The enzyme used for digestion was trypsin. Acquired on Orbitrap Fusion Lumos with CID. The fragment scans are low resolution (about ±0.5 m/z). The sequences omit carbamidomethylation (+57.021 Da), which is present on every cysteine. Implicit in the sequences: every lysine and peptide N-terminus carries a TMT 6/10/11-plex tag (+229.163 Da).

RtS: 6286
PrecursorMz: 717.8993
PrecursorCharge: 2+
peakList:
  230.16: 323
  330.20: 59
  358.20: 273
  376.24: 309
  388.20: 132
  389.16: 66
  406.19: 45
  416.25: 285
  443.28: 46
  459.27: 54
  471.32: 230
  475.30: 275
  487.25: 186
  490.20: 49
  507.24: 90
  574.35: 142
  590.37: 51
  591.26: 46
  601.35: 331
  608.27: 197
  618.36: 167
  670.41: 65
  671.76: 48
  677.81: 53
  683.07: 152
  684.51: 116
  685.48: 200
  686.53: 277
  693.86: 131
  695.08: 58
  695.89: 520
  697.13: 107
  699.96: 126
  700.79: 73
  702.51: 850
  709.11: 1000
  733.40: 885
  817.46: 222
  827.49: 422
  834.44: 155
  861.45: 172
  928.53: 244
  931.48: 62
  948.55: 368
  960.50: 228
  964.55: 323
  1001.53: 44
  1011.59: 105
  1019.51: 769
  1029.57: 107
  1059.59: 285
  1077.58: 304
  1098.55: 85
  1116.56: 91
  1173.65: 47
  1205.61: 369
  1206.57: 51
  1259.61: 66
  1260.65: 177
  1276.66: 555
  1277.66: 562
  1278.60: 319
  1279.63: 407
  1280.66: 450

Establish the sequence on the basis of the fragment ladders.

The neutral mass is 1433.784 Da for the 2+ precursor at m/z 717.8993.

Beginning at water plus a proton (19.018), read the y ions from the C-terminus:
y ion 406.19: +387.17 = a stretch of undetermined residues
y ion 507.24: +101.05 = T
y ion 608.27: +101.03 = T
y ion 834.44: +226.17 = a gap, perhaps E + P, or L/I + L/I
y ion 948.55: +114.11 = N
y ion 1019.51: +70.96 = A
From the last y ion up to MH+: 415.28 = W with the terminal +229.16

For the b series, read from the N-terminus and start from a proton (1.007):
b1 416.25: +415.24 = W with the terminal +229.16
b2 487.25: +71.00 = A
b3 601.35: +114.10 = N
b5 827.49: +226.14 = a gap, perhaps E + P, or L/I + L/I
b6 928.53: +101.04 = T
b7 1029.57: +101.04 = T
b8 1116.56: +86.99 = S
b9 1173.65: +57.09 = G
b10 1260.65: +87.00 = S
Taking water and the last b ion from MH+ leaves 156.13 = R

The steps fix WAN(226.14 Da)TTSGSR, where a mass stands for residues that they leave open.

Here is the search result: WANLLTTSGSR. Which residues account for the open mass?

Gap 226.14 -> LL (226.168)
Its calculated mass is 1433.783 Da, and the precursor gives 1433.784.

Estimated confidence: confident
Ion assignments:
  406.19 y4
  507.24 y5
  608.27 y6
  834.44 y8
  948.55 y9
  1019.51 y10
  416.25 b1
  487.25 b2
  601.35 b3
  827.49 b5
  928.53 b6
  1029.57 b7
  1116.56 b8
  1173.65 b9
  1260.65 b10
  490.20 y5-17
  590.37 y6-18
  817.46 y8-17
  931.48 y9-17
  1001.53 y10-18
  1011.59 b7-18
  1098.55 b8-18
  459.27 a2
  388.20 a1 or y4-18
  709.11 p-18(2+)